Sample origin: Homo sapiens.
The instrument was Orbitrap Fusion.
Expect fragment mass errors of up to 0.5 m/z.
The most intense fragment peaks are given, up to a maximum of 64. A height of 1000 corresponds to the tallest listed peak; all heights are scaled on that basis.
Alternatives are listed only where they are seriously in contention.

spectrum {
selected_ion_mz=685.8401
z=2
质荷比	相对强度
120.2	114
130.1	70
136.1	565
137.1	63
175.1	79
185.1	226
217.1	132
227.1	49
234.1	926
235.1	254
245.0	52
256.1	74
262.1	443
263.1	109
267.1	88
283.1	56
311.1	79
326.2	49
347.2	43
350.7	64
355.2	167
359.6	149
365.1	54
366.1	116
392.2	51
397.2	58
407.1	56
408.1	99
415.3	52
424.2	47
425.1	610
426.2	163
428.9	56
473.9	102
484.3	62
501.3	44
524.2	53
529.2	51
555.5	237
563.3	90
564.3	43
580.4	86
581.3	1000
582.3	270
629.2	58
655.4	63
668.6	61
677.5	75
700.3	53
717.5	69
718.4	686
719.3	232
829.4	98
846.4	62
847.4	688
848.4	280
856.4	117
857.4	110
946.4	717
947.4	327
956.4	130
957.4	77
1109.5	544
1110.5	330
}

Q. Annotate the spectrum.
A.
185.1,y(1)
256.1,y(2)
355.2,y(3)
484.3,y(4)
581.3,y(5)
718.4,y(6)
359.6,y(6)^2+
847.4,y(7)
424.2,y(7)^2+
946.4,y(8)
473.9,y(8)^2+
1109.5,y(9)
555.5,y(9)^2+
262.1,b(2)
425.1,b(3)
524.2,b(4)
563.3,y(5)-18
700.3,y(6)-18
350.7,y(6)-18^2+
829.4,y(7)-18
245.0,b(2)-17
407.1,b(3)-18
408.1,b(3)-17
234.1,a(2)
397.2,a(3)
136.1,Y immonium
426.2,b(3) isotope
582.3,y(5) isotope
719.3,y(6) isotope
848.4,y(7) isotope
947.4,y(8) isotope
1110.5,y(9) isotope

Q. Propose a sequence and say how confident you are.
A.
  NFYVEHPEVAR[Label:13C(6)15N(4)]: almost certain, 99%

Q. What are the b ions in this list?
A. b2, b3 and b4.